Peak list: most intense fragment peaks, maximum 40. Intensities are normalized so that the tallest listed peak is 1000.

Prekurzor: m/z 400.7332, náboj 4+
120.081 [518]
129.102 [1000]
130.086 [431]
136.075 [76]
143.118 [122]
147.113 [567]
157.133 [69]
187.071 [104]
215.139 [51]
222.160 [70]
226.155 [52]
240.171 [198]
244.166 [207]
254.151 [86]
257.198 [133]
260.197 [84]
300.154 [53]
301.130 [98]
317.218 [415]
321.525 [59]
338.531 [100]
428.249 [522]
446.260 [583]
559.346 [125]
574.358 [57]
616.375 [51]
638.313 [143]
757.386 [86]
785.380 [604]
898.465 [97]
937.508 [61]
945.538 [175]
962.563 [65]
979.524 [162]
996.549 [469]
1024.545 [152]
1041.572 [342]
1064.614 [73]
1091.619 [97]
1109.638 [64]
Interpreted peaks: 120.081 [imm F]; 129.102 [b2^2+]; 130.086 [y1-17]; 147.113 [y1]; 187.071 [int(EG)]; 226.155 [b4^2+]; 240.171 [b2-17]; 257.198 [b2]; 260.197 [y2]; 300.154 [int(LEG)]; 317.218 [y3]; 428.249 [y4-18]; 446.260 [y4]; 559.346 [y5]; 638.313 [int(PPAKED)]; 1024.545 [b9-17]; 1041.572 [b9]
Potential peptides:
* KKPPAKEDFLEGLK [confident, 99%]
Modified residues: none | Precursor mass error: +0.3 ppm | Share of listed intensity explained: 64% | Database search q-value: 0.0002 | Species: Nematostella vectensis | Order taken from the database: A5-F9

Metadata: Species: Nematostella vectensis. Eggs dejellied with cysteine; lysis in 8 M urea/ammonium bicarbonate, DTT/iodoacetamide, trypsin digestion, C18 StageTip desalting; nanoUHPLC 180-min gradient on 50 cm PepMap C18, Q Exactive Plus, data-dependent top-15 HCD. Peptides were generated by digestion with trypsin. Peaks come from MaxQuant's processed lists, in which most multiply charged fragments are given as 1+.